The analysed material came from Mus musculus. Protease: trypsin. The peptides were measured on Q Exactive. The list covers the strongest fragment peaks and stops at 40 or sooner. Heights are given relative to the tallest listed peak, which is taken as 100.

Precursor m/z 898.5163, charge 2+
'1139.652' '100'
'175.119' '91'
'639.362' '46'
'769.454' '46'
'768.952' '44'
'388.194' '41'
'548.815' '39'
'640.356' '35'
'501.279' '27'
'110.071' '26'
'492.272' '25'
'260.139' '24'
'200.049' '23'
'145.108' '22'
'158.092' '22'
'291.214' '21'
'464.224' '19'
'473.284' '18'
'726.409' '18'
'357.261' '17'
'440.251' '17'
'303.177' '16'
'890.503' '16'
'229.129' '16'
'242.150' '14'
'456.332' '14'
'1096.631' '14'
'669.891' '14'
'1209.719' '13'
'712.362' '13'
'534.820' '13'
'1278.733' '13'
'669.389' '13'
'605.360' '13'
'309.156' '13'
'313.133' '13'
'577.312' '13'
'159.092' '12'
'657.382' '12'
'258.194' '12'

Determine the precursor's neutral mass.
1795.018 Da, obtained as 2 × (m/z − 1.00728).

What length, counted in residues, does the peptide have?
Residue count: 14.

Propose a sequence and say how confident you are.
[+144.1021]-DQLRPTQLLQNVAR
Match confidence: firm

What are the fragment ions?
145.108 [cleaved tag], 158.092 [y1-17], 175.119 [y1], 229.129 [y2-17], 242.150 [internal-QL], 260.139 [b1], 388.194 [b2], 440.251 [internal-PTQL], 473.284 [a3], 492.272 [b7(2+)], 501.279 [b3], 548.815 [b8(2+)], 605.360 [b9(2+)], 639.362 [b4-18], 640.356 [b4-17], 657.382 [b4], 669.389 [b10(2+)], 669.891 [b10(2+)+i], 726.409 [b11(2+)], 768.952 [y13(2+)], 769.454 [y13(2+)+i], 1096.631 [b8], 1139.652 [y10], 1209.719 [b9], 1278.733 [y11-17]

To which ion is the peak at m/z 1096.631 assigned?
The peak at m/z 1096.631 comes from b8, that is, the first 8 residues (DQLRPTQL), charge 1+.

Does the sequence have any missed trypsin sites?
None were missed.

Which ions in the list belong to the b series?
b1, b2, b3, b4, b7, b8, b9, b10 and b11.

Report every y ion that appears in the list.
y1, y10 and y13.